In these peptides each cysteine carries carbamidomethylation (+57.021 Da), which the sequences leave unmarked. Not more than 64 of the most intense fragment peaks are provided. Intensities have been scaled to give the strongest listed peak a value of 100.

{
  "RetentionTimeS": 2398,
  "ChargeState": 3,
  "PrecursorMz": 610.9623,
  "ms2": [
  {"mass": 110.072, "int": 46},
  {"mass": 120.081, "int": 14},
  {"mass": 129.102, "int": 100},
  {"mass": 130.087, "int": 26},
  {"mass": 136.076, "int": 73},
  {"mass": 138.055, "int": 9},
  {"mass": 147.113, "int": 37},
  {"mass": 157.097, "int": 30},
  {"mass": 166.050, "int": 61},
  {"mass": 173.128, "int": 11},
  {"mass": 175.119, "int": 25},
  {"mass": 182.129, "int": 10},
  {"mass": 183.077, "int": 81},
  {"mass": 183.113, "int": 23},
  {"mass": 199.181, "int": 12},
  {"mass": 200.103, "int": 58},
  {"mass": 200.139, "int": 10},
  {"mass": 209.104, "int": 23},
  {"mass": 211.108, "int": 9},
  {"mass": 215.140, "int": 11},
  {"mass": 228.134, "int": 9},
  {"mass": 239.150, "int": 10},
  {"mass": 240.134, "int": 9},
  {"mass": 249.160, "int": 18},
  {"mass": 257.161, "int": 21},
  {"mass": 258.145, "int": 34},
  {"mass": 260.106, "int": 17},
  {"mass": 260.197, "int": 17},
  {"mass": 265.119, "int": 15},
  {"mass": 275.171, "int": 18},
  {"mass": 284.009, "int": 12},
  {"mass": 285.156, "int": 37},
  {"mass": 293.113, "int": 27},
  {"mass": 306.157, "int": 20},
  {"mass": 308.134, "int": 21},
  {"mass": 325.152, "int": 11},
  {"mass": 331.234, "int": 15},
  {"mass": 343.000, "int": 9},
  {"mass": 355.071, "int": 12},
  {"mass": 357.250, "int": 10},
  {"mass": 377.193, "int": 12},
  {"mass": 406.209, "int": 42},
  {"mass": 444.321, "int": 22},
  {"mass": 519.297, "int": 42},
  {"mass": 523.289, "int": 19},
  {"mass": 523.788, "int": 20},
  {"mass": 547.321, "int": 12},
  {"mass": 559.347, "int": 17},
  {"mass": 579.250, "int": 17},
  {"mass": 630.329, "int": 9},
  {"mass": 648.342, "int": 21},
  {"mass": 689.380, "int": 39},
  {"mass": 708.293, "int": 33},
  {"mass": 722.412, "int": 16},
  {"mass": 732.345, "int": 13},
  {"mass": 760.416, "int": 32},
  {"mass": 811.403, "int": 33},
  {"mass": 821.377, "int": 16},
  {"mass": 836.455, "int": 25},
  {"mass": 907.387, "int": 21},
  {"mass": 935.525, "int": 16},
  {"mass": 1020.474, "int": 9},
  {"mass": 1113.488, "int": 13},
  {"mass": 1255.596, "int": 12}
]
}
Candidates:
  AQPAHASDEIYEIMQK (prob. 0.99)
Calculated monoisotopic mass: 1829.8618 Da; Precursor error: +1.8 ppm; Cleavages seen: 10 of 15; Organism: Homo sapiens; Order not fixed by the main ion series: A1-Q2, P3-A4, H5-A6, S7-E9
Assigned peaks:
110.07  imm(H)
129.10  y1-18
130.09  y1-17
136.08  imm(Y)
147.11  y1
183.08  b2-17
200.10  b2
257.16  y2-18
258.15  y2-17
275.17  y2
306.16  int(PAH)
377.19  int(PAHA)
406.21  y3
519.30  y4
579.25  int(PAHASD)
630.33  y5-18
648.34  y5
732.35  y12^2
811.40  y6
907.39  b9
1020.47  b10
1255.60  y10

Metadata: The biological material was derived from Homo sapiens. The method of fragmentation was HCD.